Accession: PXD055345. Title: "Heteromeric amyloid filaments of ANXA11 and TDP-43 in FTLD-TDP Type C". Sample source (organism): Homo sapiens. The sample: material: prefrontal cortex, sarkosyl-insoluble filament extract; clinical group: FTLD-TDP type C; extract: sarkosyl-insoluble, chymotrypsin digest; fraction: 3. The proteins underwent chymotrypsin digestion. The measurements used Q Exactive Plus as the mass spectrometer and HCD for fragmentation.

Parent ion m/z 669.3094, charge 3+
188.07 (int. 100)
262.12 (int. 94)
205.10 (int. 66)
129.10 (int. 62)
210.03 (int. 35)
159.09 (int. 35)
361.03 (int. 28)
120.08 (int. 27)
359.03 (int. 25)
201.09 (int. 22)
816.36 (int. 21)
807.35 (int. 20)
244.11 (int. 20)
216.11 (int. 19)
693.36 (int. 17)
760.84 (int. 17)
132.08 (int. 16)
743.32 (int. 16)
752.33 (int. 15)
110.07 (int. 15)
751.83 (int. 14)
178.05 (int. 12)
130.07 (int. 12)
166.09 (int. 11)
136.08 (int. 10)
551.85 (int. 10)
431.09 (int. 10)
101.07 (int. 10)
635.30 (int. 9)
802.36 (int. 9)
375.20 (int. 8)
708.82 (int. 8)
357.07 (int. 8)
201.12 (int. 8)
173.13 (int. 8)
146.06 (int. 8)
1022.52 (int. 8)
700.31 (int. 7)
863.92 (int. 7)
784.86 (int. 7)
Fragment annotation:
ion	m/z
y1	205.10
y2	262.12
y3	375.20
b2	201.09
b9	1022.52
b11++	635.30
b12++	708.82
b13++	752.33
b14++	816.36
y2-H2O	244.11
b13-H2O++	743.32
b14-H2O++	807.35
VT-CO internal	173.13
VT internal	201.12
Imm-Q	101.07
Imm-H	110.07
Imm-W	159.09
Putative IDs:
* EAVTKNIHESC[Carbamidomethyl]M[Oxidation]SQIGW (99%)
Modifications: carbamidomethylation on C11 and oxidation on M12
Elemental formula: C84H132N24O29S2
Monoisotopic mass: 2004.9033 Da
Intensity explained: 45%
Protein match: Glucose-6-phosphate 1-dehydrogenase (G6PD, P11413)
Protein positions: 148-164
Order not shown by the fragments: E1-A2, V3-E9, S10-C11